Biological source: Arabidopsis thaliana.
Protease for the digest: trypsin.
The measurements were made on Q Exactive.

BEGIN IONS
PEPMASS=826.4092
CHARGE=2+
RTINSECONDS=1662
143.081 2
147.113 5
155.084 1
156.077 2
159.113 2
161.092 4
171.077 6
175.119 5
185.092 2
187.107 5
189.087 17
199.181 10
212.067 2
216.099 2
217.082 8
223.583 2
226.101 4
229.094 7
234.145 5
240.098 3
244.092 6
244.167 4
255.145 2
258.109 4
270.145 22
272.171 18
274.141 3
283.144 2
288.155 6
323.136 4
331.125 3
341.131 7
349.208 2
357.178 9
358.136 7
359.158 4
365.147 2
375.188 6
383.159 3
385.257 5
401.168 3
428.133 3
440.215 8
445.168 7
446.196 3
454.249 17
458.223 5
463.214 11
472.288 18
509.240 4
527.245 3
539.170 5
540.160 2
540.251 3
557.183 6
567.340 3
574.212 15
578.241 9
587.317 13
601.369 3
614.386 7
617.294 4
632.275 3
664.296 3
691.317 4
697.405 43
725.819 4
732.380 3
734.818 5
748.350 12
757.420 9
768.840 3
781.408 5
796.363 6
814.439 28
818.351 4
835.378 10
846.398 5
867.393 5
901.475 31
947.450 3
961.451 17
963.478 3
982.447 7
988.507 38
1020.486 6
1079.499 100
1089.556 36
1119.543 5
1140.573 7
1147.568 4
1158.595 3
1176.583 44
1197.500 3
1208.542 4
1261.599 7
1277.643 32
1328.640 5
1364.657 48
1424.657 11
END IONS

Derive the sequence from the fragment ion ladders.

A precursor at m/z 826.4092 with charge 2+ means a neutral mass of 1650.804 Da.

y ions in order from the C-terminus, measured from water plus a proton (19.018):
y1 175.119: +156.101 = R
y2 272.171: +97.052 = P
y3 385.257: +113.086 = L/I
y4 472.288: +87.031 = S
y5 587.317: +115.029 = D
y7 757.420: +170.103 = possibly A + V, or G + L/I
y8 814.439: +57.019 = G
y9 901.475: +87.036 = S
y10 988.507: +87.032 = S
y11 1089.556: +101.049 = T
y12 1176.583: +87.027 = S
y13 1277.643: +101.060 = T
y14 1364.657: +87.014 = S
Step from the final y ion to the whole peptide (MH+): 287.15 = possibly M + R

b ladder as read from the N-terminus, with a proton (1.007) as the base:
b2 189.087: +188.080 = possibly G + M, or S + T
b3 288.155: +99.068 = V
b4 375.188: +87.033 = S

Together the steps give <gap 188.080>VSTSTSSG<gap 170.103>DSLPR, with each open stretch written as its mass. L = Leu or Ile.

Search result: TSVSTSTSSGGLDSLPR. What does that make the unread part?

188.080 = TS (calculated 188.080)
170.103 = GL (calculated 170.106)
The whole peptide comes to 1650.806 Da, against 1650.804 measured.

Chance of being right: 99%
Marked peaks: 175.12: y1; 272.17: y2; 385.26: y3; 472.29: y4; 587.32: y5; 757.42: y7; 814.44: y8; 901.48: y9; 988.51: y10; 1089.56: y11; 1176.58: y12; 1277.64: y13; 1364.66: y14; 732.38: y15^2+; 189.09: b2; 288.16: b3; 375.19: b4; 255.15: y2-NH3; 171.08: b2-H2O; 270.15: b3-H2O; 357.18: b4-H2O; 458.22: b5-H2O; 161.09: a2; 159.11: int(SV-CO); 187.11: int(SV); 274.14: int(SVS)